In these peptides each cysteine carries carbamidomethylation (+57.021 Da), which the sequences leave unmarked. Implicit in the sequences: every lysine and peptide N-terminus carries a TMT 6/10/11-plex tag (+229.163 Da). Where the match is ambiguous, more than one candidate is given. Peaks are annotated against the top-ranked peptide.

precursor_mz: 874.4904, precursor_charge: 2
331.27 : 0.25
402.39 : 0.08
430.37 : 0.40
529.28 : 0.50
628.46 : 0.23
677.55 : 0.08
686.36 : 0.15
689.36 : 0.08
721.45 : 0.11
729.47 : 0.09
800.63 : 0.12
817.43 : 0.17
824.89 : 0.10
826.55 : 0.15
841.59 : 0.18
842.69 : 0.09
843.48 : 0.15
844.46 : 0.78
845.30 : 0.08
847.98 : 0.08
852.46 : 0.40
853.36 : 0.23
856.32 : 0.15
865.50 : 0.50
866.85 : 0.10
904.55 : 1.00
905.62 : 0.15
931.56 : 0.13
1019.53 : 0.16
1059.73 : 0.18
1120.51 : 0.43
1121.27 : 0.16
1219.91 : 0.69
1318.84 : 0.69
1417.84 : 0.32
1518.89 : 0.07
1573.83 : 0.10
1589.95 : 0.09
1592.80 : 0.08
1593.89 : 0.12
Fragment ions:
m/z 689.36: y6
m/z 817.43: y8
m/z 904.55: y9
m/z 1019.53: y10
m/z 1120.51: y11
m/z 1219.91: y12
m/z 1318.84: y13
m/z 1417.84: y14
m/z 331.27: b1
m/z 430.37: b2
m/z 529.28: b3
m/z 628.46: b4
m/z 729.47: b5
m/z 844.46: b6
m/z 931.56: b7
m/z 1059.73: b9
m/z 1573.83: b14
m/z 826.55: b6-H2O
m/z 402.39: a2
m/z 865.50: prec-H2O²⁺
m/z 845.30: b6 13C
m/z 905.62: y9 13C
Shortlist:
1. TVVVTDSGATQTALR (confidence 99%)
Modifications: only the fixed ones; Formula: C71[13C]4H131N20[15N]O26; Theoretical neutral mass: 1746.9679 Da; Precursor mass error: -0.9 ppm; Bond coverage: 9 of 14; Measured neutral mass: 1746.966 Da; Order taken from the database: G8-A9, T10-L14

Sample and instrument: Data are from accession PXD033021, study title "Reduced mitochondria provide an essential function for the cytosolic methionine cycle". Sample organism: Paratrimastix pyriformis. Sample details: material: cells; tmt channels: differential centrifugation subcellular fractions (LOPIT). Enzymatic digestion was performed using trypsin. The mass spectrometer used was Orbitrap Fusion, with CID as the fragmentation method. Expect fragment mass errors of up to 0.5 m/z.